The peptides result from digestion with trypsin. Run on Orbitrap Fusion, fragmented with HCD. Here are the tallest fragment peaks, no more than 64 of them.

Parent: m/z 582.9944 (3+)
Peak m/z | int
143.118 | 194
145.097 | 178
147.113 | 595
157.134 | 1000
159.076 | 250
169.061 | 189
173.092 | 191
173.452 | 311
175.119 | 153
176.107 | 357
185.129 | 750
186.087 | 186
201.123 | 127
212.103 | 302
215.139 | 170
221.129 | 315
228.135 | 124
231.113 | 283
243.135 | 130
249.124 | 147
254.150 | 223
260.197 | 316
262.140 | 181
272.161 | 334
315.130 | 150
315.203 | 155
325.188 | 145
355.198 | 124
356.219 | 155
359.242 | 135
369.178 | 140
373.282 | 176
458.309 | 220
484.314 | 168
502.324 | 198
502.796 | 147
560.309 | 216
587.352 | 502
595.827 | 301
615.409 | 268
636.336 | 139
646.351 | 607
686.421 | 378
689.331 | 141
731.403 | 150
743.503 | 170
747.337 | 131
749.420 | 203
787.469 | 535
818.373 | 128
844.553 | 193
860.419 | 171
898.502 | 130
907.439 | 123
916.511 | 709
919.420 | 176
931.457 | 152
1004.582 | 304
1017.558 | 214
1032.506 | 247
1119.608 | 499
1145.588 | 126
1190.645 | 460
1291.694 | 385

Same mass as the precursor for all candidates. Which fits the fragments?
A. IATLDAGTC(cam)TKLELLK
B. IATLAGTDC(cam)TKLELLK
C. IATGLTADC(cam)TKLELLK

C (IATGLTADC(cam)TKLELLK). b and y ion matches: 11 for A, 13 for B and 17 for C.

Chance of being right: 99%
Labelled peaks:
y1	147.11
y2	260.20
y3	373.28
y4	502.32
y5	615.41
y6	743.50
y7	844.55
y8	1004.58
y8^2	502.80
y9	1119.61
y9^2	560.31
y10	1190.65
y10^2	595.83
y11	1291.69
y11^2	646.35
y13^2	731.40
b2	185.13
y4-H2O	484.31
b4-H2O	325.19
a2	157.13
int(AT-CO)	145.10
int(TG)	159.08
int(AT)	173.09
int(LT)	215.14
int(LE)	243.14
int(TGL-H2O)	254.15
int(TGL)	272.16
int(LEL)	356.22